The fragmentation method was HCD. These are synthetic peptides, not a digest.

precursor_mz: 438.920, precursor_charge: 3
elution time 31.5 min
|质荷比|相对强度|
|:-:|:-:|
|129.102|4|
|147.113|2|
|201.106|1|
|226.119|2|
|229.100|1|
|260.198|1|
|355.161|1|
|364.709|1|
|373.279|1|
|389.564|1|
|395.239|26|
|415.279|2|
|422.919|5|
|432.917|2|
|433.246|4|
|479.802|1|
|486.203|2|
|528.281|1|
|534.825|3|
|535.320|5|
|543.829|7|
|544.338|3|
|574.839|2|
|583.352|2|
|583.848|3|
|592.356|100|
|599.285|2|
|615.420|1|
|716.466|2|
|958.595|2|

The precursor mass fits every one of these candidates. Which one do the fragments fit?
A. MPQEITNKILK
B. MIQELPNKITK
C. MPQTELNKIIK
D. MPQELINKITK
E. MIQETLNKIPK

The answer is A. Matched ions (b and y): 14 for A, 2 for B, 10 for C, 10 for D and 2 for E.

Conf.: secure
Ions assigned: 147.113 = y(1), 260.198 = y(2), 373.279 = y(3), 615.420 = y(5), 716.466 = y(6), 415.279 = y(7) 2+, 958.595 = y(8), 479.802 = y(8) 2+, 543.829 = y(9) 2+, 592.356 = y(10) 2+, 395.239 = y(10) 3+, 229.100 = b(2), 486.203 = b(4), 599.285 = b(5), 528.281 = b(9) 2+, 129.102 = y(1)-H2O, 534.825 = y(9)-H2O 2+, 535.320 = y(9)-NH3 2+, 583.352 = y(10)-H2O 2+, 583.848 = y(10)-NH3 2+, 201.106 = a(2), 432.917 = prec-H2O 3+, 433.246 = prec-NH3 3+, 226.119 = int PQ, 355.161 = int PQE